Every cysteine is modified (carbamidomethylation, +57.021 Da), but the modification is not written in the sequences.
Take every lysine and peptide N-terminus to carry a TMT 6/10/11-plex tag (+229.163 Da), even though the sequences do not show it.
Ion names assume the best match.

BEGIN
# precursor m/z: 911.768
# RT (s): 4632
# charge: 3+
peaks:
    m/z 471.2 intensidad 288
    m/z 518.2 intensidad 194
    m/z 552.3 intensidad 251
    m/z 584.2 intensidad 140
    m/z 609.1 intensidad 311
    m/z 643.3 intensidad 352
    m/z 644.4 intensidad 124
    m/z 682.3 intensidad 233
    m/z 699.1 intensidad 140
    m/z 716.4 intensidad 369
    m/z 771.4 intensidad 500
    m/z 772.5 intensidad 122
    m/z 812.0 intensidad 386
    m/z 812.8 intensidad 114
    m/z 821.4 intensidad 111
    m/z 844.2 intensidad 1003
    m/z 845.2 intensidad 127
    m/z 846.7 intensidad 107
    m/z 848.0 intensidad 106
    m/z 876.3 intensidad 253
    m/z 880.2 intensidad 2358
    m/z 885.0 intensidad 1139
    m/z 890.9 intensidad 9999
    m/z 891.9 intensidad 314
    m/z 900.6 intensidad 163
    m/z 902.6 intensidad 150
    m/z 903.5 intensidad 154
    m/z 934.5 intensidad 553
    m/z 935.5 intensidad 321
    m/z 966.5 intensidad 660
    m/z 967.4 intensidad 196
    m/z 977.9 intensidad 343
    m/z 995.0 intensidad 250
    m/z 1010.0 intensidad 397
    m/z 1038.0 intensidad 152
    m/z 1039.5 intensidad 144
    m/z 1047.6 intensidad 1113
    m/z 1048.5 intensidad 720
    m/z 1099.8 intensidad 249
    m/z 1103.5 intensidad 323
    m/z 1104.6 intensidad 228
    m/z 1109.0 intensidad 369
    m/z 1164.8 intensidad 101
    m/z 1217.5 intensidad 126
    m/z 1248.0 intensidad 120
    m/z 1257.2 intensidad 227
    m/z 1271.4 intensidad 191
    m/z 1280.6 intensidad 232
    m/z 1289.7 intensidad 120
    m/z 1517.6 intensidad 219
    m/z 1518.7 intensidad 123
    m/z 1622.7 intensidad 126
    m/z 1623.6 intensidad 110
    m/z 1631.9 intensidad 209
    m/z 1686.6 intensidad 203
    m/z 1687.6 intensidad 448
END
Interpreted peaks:
y8 966.5
y9²⁺ +H 552.3
y10²⁺ +I 609.1
y14²⁺ 844.2
b4 643.3
b5 +Q 771.4
b6 +Y 934.5
b7 +I 1047.6
b11 1517.6
b20²⁺ 1280.6
b4 isotope 644.4
b5 isotope 772.5
b6 isotope 935.5
y8 isotope 967.4
b7 isotope 1048.5
b11 isotope 1518.7
Putative IDs:
  VQADQYIPEEDIHGEM(ox)DTIER	almost certain
Chemical formula: C113[13C]4H182N29[15N]O43S; Theoretical neutral mass: 2732.2802 Da; Intensity explained: 24%; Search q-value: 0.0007; Species: Homo sapiens; Measured neutral mass: 2732.282 Da; Order not shown by the fragments: V1-D4, P8-D11, G14-E20

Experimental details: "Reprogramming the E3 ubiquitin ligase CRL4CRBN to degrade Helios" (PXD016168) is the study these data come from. Origin (species): Homo sapiens. Conditions of this sample: run type: fraction series; strain: Jurkat; material: cells; health: T-cell acute lymphoblastic leukemia cell line; time: 4 hours; tmt channels: vehicle (DMSO) x3, ALV1 1 µM, ALV2 1 µM; fraction: 2. For digestion, trypsin was used. MS2 spectra: CID, acquired on Orbitrap Fusion Lumos. The fragment scans are low resolution (about ±0.5 m/z).